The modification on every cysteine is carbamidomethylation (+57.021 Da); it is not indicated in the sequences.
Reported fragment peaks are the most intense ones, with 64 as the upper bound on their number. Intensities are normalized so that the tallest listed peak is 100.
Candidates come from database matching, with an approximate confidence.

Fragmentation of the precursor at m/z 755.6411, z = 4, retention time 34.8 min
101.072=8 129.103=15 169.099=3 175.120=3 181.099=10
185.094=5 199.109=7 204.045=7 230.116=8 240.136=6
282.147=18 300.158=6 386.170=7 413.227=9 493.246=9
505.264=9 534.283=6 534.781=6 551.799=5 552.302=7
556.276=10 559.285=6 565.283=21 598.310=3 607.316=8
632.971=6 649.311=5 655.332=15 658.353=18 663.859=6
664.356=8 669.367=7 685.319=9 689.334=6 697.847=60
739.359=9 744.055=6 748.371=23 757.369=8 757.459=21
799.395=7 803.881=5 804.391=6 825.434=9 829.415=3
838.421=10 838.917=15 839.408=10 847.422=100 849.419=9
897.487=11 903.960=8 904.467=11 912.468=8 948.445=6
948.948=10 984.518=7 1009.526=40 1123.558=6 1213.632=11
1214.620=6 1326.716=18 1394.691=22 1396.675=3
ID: VKSSQQPAASTQLPTTPSSNPSGLNQHTR
Estimated confidence: 99%
Lower-ranked matches: none close
Monoisotopic mass: 3018.5119 Da | Share of listed intensity explained: 78% | Protein match: Peptide-N(4)-(N-acetyl-beta-glucosaminyl)asparagine amidase (NGLY1, Q96IV0) | Protein positions: 122-150 | Species: Homo sapiens | Precursor neutral mass: 3018.535 Da
Assigned peaks: Imm-Q 101.072, PA internal 169.099, y(1)+ 175.120, y(4)+++ 181.099, PS internal 185.094, PT internal 199.109, TQ internal 230.116, PAA internal 240.136, PTT-H2O internal 282.147, PTT internal 300.158, PSSN internal 386.170, y(3)+ 413.227, y(9)++ 505.264, b(11)-H2O++ 534.283, b(11)-NH3++ 534.781, PAASTQ internal 556.276, y(16)+++ 565.283, b(12)-H2O++ 598.310, b(12)++ 607.316, y(12)++ 649.311, y(5)+ 655.332, b(6)+ 658.353, b(13)++ 663.859, b(13)++ M+1 664.356, y(13)-NH3++ 689.334, y(13)++ 697.847, y(14)-H2O++ 739.359, y(14)++ 748.371, y(7)+ 825.434, y(16)-H2O++ 838.421, y(16)-NH3++ 838.917, y(16)++ 847.422, b(9)+ 897.487, y(17)++ 903.960, y(17)++ M+1 904.467, y(8)+ 912.468, b(10)+ 984.518, y(9)+ 1009.526, y(10)+ 1123.558, b(12)+ 1213.632, b(13)+ 1326.716, y(13)+ 1394.691, y(27)++ 1396.675

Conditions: The sample was prepared from Homo sapiens. Sample details: extract: whole proteome; method: triplex SILAC (light/medium/heavy), basic reversed-phase fractionation, Q Exactive; silac mix: light lenalidomide 1 uM, medium lenalidomide 10 uM, heavy DMSO; fraction: 01. The sample was digested using trypsin. The experiment used HCD for fragmentation.